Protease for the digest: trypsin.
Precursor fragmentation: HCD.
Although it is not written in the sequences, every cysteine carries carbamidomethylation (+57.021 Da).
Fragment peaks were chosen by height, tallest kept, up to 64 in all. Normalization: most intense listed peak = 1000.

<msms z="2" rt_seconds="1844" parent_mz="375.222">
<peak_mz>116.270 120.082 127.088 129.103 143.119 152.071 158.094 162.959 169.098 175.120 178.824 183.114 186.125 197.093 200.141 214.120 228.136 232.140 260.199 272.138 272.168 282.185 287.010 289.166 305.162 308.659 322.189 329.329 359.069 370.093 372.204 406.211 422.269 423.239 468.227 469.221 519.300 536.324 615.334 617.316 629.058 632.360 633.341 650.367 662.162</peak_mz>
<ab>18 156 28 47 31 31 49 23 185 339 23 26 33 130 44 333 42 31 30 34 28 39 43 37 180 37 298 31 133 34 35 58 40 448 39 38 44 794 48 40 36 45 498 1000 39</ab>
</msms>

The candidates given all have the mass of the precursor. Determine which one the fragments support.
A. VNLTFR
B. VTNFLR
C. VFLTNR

Candidate A. Matches among the b and y ions: 6 for A, 2 for B and 3 for C.

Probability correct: 0.99
Peaks accounted for:
120.082 imm F
158.094 y(1)-NH3
175.120 y(1)
186.125 a(2)
197.093 b(2)-NH3
200.141 internal NL-CO
214.120 b(2)
228.136 internal NL
305.162 y(2)-NH3
322.189 y(2)
406.211 y(3)-NH3
423.239 y(3)
519.300 y(4)-NH3
536.324 y(4)
632.360 y(5)-H2O
633.341 y(5)-NH3
650.367 y(5)